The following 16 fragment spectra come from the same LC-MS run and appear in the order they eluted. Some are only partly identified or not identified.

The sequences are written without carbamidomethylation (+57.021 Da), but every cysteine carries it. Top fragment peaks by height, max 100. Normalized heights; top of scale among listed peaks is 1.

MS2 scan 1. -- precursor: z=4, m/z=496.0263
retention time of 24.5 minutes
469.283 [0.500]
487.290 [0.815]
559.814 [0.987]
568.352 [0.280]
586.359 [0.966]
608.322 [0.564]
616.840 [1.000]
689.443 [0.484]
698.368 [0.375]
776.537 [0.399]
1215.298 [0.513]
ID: KAVSTVYNGEDKPGFLKK 0.90
Formula: C90H145N23O27
Order not fixed by the main ion series: K1-T5, G9-K12, P13-K18
What each peak is: 469.283 (b(5)-H2O), 487.290 (b(5)), 559.814 (y(10)(2+)), 568.352 (b(6)-H2O), 586.359 (b(6)), 608.322 (y(11)-NH3(2+)), 616.840 (y(11)(2+)), 689.443 (y(6)), 698.368 (y(12)(2+))

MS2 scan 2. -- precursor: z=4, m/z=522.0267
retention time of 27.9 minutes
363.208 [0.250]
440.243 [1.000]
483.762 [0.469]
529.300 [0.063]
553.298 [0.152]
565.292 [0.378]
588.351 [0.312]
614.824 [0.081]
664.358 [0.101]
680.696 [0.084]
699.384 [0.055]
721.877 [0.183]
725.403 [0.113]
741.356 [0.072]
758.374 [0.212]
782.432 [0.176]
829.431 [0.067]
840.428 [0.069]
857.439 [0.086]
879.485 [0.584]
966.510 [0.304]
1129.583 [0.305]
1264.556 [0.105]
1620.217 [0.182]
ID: NDVVSKDVVYSPGHNLSVR 0.99
Formula: C90H145N27O30
Order not fixed by the main ion series: N1-V4, S5-K6, N15-R19
What each peak is: 363.208 (y(6)(2+)), 440.243 (y(8)(2+)), 483.762 (y(9)(2+)), 553.298 (y(15)(3+)), 565.292 (y(10)(2+)), 588.351 (y(5)), 614.824 (y(11)(2+)), 664.358 (y(12)(2+)), 721.877 (y(13)(2+)), 725.403 (y(6)), 741.356 (b(7)-NH3), 758.374 (b(7)), 782.432 (y(7)), 829.431 (y(15)(2+)), 857.439 (b(8)), 879.485 (y(8)), 966.510 (y(9)), 1129.583 (y(10))

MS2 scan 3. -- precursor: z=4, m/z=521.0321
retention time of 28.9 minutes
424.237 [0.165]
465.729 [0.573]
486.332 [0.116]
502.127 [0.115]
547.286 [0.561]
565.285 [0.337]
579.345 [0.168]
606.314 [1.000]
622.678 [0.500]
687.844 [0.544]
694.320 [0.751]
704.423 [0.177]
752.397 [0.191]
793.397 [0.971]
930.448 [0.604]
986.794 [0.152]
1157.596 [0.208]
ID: SQILHKYPALHVEENFR 0.90
Formula: C95H145N27O26
Order not fixed by the main ion series: S1-Q2, H5-K6, P8-L10, E14-R17
What each peak is: 465.729 (y(7)(2+)), 547.286 (y(13)(3+)), 565.285 (y(4)), 606.314 (y(10)(2+)), 622.678 (y(15)(3+)), 687.844 (y(11)(2+)), 694.320 (y(5)), 793.397 (y(6)), 930.448 (y(7))

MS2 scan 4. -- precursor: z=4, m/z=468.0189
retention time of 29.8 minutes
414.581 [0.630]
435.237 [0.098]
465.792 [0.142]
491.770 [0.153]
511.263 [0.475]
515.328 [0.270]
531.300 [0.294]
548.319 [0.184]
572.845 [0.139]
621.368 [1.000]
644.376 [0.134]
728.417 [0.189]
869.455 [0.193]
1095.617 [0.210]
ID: QVSVDVPDVKGRTDILK 0.90
Formula: C81H141N23O27
Order not fixed by the main ion series: Q1-V4, D5-V6, K10-K17
What each peak is: 414.581 (y(11)(3+)), 465.792 (y(8)(2+)), 515.328 (y(9)(2+)), 572.845 (y(10)(2+)), 621.368 (y(11)(2+)), 728.417 (y(13)(2+))

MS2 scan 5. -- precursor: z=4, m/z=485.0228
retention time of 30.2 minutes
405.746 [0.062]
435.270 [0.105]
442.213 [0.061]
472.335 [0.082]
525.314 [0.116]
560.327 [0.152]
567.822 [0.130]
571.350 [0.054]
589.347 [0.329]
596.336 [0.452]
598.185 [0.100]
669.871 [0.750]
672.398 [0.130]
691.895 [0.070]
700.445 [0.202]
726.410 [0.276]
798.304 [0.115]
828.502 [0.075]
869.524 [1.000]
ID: ATAELLFGAGHPVIKEQR 0.90
Formula: C87H141N25O25
Order not fixed by the main ion series: A1-L5, A9-H11, P12-R18
What each peak is: 435.270 (y(7)(2+)), 567.822 (y(10)(2+)), 596.336 (y(11)(2+)), 669.871 (y(12)(2+)), 726.410 (y(13)(2+)), 869.524 (y(7))

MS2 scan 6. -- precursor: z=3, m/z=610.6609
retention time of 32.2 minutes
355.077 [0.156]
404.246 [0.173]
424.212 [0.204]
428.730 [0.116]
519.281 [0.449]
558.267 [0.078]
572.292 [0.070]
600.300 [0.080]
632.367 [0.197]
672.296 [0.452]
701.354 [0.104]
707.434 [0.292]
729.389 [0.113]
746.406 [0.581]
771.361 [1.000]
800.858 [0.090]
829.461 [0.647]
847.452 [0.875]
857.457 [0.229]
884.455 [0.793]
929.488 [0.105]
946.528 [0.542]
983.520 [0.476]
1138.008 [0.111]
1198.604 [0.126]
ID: DGDEVRVIVTNIDKEK 0.99
Formula: C77H132N22O29
Order not fixed by the main ion series: D1-G2, D3-E4, V5-R6, K14-K16
What each peak is: 404.246 (y(3)), 519.281 (y(4)), 632.367 (y(5)), 672.296 (b(6)), 707.434 (y(12)(2+)), 729.389 (y(6)-NH3), 746.406 (y(6)), 771.361 (b(7)), 829.461 (y(14)(2+)), 847.452 (y(7)), 884.455 (b(8)), 929.488 (y(8)-NH3), 946.528 (y(8)), 983.520 (b(9)), 1198.604 (b(11))

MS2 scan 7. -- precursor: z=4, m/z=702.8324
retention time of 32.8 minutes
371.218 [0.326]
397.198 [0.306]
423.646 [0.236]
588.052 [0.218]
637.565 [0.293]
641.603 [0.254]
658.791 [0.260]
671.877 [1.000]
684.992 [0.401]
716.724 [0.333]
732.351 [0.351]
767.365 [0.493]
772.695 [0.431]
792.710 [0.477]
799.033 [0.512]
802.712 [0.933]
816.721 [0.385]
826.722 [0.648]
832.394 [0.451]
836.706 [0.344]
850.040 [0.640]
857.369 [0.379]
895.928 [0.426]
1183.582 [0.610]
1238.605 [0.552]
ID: unassigned

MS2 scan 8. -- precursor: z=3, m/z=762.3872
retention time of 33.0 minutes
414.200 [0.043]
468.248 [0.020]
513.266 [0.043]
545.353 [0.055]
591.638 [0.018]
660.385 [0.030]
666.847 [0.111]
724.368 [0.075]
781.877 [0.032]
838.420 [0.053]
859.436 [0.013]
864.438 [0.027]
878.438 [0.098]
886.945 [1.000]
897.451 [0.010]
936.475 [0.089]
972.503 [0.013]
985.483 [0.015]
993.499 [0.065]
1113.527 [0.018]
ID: ADLNVPLDDNQTITDDTRIR 0.90
Formula: C94H157N29O37
Order not fixed by the main ion series: A1-L3, P6-L7, N10-D15, T17-R20
What each peak is: 414.200 (b(4)), 513.266 (b(5)), 545.353 (y(4)), 660.385 (y(5)), 666.847 (y(11)(2+)), 724.368 (y(12)(2+)), 781.877 (y(13)(2+)), 859.436 (y(7)-NH3), 878.438 (y(15)-NH3(2+)), 886.945 (y(15)(2+)), 936.475 (y(16)(2+)), 972.503 (y(8)-NH3), 993.499 (y(17)(2+))

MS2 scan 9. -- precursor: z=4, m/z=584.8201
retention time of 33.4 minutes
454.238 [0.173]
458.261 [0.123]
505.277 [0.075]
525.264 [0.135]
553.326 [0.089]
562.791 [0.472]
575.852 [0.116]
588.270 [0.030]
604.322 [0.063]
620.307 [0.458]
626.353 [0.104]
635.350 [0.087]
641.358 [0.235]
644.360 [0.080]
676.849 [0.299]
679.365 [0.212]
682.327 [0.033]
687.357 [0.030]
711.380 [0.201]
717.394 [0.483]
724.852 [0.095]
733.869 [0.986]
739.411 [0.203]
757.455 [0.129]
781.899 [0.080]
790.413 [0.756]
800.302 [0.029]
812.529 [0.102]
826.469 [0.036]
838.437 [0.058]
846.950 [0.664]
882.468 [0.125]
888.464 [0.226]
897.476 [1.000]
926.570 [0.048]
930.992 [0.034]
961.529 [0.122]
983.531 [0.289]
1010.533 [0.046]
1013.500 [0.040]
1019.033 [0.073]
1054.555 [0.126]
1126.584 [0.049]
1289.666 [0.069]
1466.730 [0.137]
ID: SVLDKTIINLDDRTQVAYGSK 0.99
Formula: C101H170N28O35
Order not fixed by the main ion series: S1-V2, R13-V16, Y18-K21
What each peak is: 454.238 (y(4)), 458.261 (int LDKT), 505.277 (y(9)(2+)), 525.264 (y(5)), 562.791 (y(10)(2+)), 620.307 (y(11)(2+)), 626.353 (b(6)-H2O), 641.358 (y(17)(3+)), 644.360 (b(6)), 676.849 (y(12)(2+)), 717.394 (y(19)(3+)), 724.852 (y(13)-H2O(2+)), 733.869 (y(13)(2+)), 757.455 (b(7)), 781.899 (y(14)-NH3(2+)), 790.413 (y(14)(2+)), 838.437 (y(15)-NH3(2+)), 846.950 (y(15)(2+)), 888.464 (y(16)-H2O(2+)), 897.476 (y(16)(2+)), 961.529 (y(17)(2+)), 1010.533 (y(18)-NH3(2+)), 1019.033 (y(18)(2+)), 1466.730 (y(13))

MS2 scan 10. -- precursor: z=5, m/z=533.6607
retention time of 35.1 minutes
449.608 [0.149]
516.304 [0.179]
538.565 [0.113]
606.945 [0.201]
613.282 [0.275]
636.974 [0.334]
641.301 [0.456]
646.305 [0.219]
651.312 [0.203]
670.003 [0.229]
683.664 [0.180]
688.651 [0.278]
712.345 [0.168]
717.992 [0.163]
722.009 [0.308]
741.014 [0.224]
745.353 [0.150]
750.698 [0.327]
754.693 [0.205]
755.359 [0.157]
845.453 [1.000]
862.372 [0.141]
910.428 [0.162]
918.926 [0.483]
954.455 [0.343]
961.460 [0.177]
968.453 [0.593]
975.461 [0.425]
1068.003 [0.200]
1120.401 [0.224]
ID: WLDSINVIAEESQGFFM[Oxidation]QKDYK 0.60
What each peak is: 750.698 (y(19)(3+)), 862.372 (y(14)(2+)), 910.428 (y(15)-NH3(2+)), 918.926 (y(15)(2+)), 968.453 (y(16)(2+)), 975.461 (y(7))

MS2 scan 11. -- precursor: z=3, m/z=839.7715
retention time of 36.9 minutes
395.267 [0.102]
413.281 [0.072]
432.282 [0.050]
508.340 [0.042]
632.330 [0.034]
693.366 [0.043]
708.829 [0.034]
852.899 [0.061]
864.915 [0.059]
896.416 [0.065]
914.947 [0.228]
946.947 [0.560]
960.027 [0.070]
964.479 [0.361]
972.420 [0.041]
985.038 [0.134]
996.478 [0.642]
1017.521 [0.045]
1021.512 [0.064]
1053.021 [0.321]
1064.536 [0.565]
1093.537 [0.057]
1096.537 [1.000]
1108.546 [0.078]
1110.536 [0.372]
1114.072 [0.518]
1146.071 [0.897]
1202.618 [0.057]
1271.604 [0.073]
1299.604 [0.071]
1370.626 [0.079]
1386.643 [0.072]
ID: LLVSLVTSYRYEGDEVNM[Oxidation]TLAK 0.99
Formula: C111H181N27O37S
Order not fixed by the main ion series: Y9-E12, G13-V16, N17-M18, T19-K22
What each peak is: 395.267 (b(4)-H2O), 413.281 (b(4)), 432.282 (y(4)), 693.366 (y(6)), 852.899 (y(14)(2+)), 896.416 (y(15)(2+)), 914.947 (y(16)-CH4SO(2+)), 946.947 (y(16)(2+)), 964.479 (y(17)-CH4SO(2+)), 996.478 (y(17)(2+)), 1053.021 (y(18)(2+)), 1064.536 (y(19)-CH4SO(2+)), 1093.537 (y(10)), 1096.537 (y(19)(2+)), 1114.072 (y(20)-CH4SO(2+)), 1146.071 (y(20)(2+)), 1202.618 (y(21)(2+))

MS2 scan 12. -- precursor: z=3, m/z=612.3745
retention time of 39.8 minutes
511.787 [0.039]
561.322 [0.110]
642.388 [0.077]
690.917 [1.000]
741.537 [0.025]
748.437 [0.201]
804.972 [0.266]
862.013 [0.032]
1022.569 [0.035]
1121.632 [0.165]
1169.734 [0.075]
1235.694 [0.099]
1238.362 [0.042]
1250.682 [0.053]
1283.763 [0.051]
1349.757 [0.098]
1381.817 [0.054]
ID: LLLDPNGEELRLLVIK 0.90
Formula: C84H147N21O24
Order not fixed by the main ion series: G7-L10, L12-K16
What each peak is: 642.388 (y(11)(2+)), 690.917 (y(12)(2+)), 741.537 (y(6)), 748.437 (y(13)(2+)), 804.972 (y(14)(2+)), 1169.734 (y(10)), 1250.682 (b(11)), 1283.763 (y(11))

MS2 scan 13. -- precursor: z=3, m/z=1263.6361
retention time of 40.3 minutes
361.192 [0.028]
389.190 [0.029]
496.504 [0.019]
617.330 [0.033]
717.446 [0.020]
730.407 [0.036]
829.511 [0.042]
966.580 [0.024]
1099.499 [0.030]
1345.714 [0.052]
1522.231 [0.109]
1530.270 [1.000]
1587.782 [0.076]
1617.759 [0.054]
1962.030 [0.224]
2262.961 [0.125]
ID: MTGVVEIPEGNGSGVVWDGQGYIVTNYHVIGNALSR 0.60
What each peak is: 361.192 (a(4)), 389.190 (b(4)), 617.330 (y(6)), 730.407 (y(7)), 1530.270 (y(29)(2+)), 1962.030 (y(18))

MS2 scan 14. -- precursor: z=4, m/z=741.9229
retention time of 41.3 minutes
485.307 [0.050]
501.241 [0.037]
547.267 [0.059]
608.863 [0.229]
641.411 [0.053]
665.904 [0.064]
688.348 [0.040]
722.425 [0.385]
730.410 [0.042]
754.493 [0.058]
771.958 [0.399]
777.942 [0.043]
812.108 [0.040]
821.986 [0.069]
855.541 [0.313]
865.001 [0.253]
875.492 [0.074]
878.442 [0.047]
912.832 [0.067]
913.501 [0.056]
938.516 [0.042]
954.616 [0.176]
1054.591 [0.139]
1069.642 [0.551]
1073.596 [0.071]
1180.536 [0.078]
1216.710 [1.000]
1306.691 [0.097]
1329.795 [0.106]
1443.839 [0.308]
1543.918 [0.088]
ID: IVQLFEKNTYSVVNIFDVTLRPQLK 0.99
Formula: C138H222N34O38
Order not fixed by the main ion series: I1-Q3, L4-E6, K7-T9, S11-V12, P22-K25
What each peak is: 485.307 (y(4)), 608.863 (y(10)(2+)), 641.411 (y(5)), 722.425 (y(12)(2+)), 730.410 (b(6)), 754.493 (y(6)), 771.958 (y(13)(2+)), 855.541 (y(7)), 865.001 (y(15)(2+)), 875.492 (y(22)(3+)), 954.616 (y(8)), 1069.642 (y(9)), 1073.596 (b(9)), 1216.710 (y(10)), 1306.691 (b(11)-NH3), 1329.795 (y(11)), 1443.839 (y(12))

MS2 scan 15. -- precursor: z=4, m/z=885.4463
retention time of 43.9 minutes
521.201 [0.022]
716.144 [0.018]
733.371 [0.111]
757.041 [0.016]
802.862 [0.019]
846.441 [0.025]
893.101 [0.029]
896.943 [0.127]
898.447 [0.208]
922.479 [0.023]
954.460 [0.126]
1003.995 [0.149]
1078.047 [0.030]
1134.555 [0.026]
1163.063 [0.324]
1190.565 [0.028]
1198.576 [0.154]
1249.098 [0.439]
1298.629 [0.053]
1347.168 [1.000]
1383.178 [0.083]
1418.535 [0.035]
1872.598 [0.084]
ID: IVLDGYNAPVTAGNFVDLVERHFYDGMEIQR 0.90
Formula: C159H240N42O48S
Order not fixed by the main ion series: I1-A8, N14-F15, L18-D25, G26-R31
What each peak is: 733.371 (y(6)), 846.441 (b(8)), 896.943 (y(14)(2+)), 898.447 (y(23)(3+)), 954.460 (y(15)(2+)), 1003.995 (y(16)(2+)), 1134.555 (y(18)(2+)), 1163.063 (y(19)(2+)), 1198.576 (y(20)(2+)), 1249.098 (y(21)(2+)), 1298.629 (y(22)(2+)), 1347.168 (y(23)(2+))

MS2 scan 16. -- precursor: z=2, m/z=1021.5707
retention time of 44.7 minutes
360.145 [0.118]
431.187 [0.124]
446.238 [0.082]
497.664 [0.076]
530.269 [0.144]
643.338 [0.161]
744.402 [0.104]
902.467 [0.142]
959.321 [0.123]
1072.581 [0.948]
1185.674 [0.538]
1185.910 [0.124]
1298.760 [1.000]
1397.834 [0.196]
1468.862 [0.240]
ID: ITPDFAVLLGLQQSLSPSR 0.90
Formula: C92H152N24O28
Order not fixed by the main ion series: I1-F5, G10-L11, Q12-L15, S16-R19
What each peak is: 446.238 (y(4)), 530.269 (int PDFAV), 744.402 (b(7)), 902.467 (y(8)), 1072.581 (y(10)), 1185.674 (y(11)), 1298.760 (y(12)), 1397.834 (y(13)), 1468.862 (y(14))

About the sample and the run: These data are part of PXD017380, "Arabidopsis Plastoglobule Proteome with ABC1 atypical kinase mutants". The sample material stems from Arabidopsis thaliana. Recorded for this sample: strain: Col-0; time: 2.5 weeks growth; medium: soil, 16 hour photoperiod. The digest was prepared with trypsin. Instrument: Q Exactive.